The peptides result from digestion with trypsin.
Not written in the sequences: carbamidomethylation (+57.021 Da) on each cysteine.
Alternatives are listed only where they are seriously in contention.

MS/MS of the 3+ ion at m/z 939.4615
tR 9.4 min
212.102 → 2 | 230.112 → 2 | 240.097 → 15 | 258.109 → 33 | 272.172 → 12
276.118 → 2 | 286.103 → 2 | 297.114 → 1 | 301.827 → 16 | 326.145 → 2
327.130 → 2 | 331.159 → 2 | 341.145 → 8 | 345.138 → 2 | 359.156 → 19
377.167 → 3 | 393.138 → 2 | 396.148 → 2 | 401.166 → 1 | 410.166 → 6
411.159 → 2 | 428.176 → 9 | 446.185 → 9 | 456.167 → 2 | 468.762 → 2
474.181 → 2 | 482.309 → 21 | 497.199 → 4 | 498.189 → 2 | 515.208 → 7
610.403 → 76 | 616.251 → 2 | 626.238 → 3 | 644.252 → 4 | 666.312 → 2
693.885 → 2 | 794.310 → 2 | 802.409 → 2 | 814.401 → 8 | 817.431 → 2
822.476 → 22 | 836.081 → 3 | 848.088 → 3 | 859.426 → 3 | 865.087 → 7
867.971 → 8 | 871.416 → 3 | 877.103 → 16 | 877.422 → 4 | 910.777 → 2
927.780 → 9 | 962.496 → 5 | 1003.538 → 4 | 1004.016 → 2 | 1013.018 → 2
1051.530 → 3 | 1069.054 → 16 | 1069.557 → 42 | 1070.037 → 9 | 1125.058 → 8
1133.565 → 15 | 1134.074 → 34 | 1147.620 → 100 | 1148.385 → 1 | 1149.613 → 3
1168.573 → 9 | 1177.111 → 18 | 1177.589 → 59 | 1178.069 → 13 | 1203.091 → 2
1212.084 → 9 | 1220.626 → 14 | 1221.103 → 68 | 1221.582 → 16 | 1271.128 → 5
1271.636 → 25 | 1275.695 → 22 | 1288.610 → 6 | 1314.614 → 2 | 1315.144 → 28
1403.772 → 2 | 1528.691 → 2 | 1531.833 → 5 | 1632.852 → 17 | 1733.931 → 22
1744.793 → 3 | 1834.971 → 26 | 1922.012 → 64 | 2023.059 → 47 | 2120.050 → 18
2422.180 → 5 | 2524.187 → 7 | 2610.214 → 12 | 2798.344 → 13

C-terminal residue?
R (arginine).

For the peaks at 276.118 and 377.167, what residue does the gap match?
The peaks are 101.049 apart, matching threonine (T) with residue mass 101.048.

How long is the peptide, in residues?
26 residues long.

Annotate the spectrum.
212.102	internal PN
230.112	internal TQ
258.109	b3-18
272.172	y2
276.118	b3
326.145	internal PNN
327.130	internal NPD
331.159	internal TTQ
345.138	internal ENT
359.156	b4-18
377.167	b4
446.185	b5-18
468.762	y8^2
482.309	y4
610.403	y5
693.885	y12-17^2
794.310	b8
822.476	y7
1069.054	y19^2
1125.058	y20-17^2
1133.565	y20^2
1134.074	y20^2+i
1147.620	y10
1168.573	y21-17^2
1212.084	y22-17^2
1271.128	y23^2
1403.772	y12
1531.833	y13
1733.931	y15
1834.971	y16
1922.012	y17
2023.059	y18
2120.050	y19-17
2422.180	y22-18

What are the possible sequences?
1. STSTSSENTSTTTQQKPNNPDKPIPR [0.99]